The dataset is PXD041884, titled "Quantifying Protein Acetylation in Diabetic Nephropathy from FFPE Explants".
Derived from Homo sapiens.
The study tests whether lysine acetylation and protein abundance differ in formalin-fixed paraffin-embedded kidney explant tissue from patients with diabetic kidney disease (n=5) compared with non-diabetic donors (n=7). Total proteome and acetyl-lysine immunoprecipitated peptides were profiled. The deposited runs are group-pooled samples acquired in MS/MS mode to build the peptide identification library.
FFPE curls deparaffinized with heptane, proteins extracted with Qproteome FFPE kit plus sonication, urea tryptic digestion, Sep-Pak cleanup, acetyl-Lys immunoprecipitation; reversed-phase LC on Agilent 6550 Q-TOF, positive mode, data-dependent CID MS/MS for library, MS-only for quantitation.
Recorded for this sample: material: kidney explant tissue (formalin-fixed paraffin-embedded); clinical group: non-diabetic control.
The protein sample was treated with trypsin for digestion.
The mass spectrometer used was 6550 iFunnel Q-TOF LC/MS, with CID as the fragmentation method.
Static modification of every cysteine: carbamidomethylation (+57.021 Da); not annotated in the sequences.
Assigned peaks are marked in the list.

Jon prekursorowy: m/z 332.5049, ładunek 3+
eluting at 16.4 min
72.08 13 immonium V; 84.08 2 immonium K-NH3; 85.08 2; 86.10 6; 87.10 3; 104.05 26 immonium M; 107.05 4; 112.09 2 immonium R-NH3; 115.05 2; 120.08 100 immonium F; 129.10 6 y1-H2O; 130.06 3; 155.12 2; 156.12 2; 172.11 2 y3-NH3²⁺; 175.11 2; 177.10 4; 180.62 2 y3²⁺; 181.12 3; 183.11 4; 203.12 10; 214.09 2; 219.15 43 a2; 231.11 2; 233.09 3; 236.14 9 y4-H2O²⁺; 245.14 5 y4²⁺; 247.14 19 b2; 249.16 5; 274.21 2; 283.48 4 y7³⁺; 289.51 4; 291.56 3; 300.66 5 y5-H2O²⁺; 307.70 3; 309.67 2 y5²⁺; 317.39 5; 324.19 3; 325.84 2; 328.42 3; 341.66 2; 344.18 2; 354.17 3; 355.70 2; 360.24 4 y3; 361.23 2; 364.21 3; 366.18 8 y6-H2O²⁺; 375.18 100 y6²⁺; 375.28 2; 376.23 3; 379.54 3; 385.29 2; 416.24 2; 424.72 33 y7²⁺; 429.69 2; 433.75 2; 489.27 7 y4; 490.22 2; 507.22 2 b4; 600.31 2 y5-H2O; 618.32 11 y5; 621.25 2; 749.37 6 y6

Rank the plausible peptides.
FVMEEGRK
Estimated confidence: 99%